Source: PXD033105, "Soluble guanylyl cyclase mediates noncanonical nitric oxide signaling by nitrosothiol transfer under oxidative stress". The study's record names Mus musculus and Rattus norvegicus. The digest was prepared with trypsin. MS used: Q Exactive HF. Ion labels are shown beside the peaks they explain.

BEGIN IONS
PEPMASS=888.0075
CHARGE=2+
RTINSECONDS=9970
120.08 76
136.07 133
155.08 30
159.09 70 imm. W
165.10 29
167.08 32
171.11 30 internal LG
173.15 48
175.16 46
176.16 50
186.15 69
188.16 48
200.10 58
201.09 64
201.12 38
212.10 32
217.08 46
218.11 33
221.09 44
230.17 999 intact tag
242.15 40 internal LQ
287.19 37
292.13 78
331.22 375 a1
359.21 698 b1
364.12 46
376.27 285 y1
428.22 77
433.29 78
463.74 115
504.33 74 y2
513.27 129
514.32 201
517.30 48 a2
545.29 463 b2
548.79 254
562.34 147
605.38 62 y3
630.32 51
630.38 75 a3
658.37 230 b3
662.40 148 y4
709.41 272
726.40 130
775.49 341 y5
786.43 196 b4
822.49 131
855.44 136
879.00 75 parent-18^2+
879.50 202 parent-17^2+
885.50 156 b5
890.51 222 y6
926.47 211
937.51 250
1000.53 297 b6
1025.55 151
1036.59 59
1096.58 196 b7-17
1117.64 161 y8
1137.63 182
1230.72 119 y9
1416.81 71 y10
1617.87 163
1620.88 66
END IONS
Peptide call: [TMT6plex]-EWLQVDLGTQK[TMT6plex]
Estimated probability: 0.99
Calculated monoisotopic mass: 1774.0031 Da
Precursor mass error: -1.5 ppm
Matched intensity: 59%
Cleavages seen: 10 of 10
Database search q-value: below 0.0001
Taxon: Rattus norvegicus
Neutral mass: 1774.000 Da
Order not shown by the fragments: none